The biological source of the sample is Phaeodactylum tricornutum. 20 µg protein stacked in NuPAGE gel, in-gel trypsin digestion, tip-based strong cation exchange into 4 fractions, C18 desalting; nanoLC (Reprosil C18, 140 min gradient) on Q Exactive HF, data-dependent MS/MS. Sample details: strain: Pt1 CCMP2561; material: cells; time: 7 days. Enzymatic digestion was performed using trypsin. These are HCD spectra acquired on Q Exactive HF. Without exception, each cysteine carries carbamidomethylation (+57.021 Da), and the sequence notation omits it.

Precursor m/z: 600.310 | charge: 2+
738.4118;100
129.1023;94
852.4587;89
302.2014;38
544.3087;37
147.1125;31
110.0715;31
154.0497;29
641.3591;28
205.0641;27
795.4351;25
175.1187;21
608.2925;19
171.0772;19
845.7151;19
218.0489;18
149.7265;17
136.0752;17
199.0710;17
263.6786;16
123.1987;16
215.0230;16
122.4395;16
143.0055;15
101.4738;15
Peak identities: 147.1125 y1; 544.3087 y6; 641.3591 y7; 738.4118 y8; 795.4351 y9; 852.4587 y10; 129.1023 y1-H2O; 205.0641 internal M(+15.99)G
First choice: ISM(+15.99)GGPPPTAAGK (prob. 0.99)
PTMs: oxidation on M3; Bonds covered: 6 of 12; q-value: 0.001; From protein: AP2/ERF domain-containing protein (PTTT1_LOCUS32174, A0A8J9T730); Organism: Phaeodactylum tricornutum; Observed mass: 1198.605 Da; Stretches of unproven order: I1-M3, P8-G12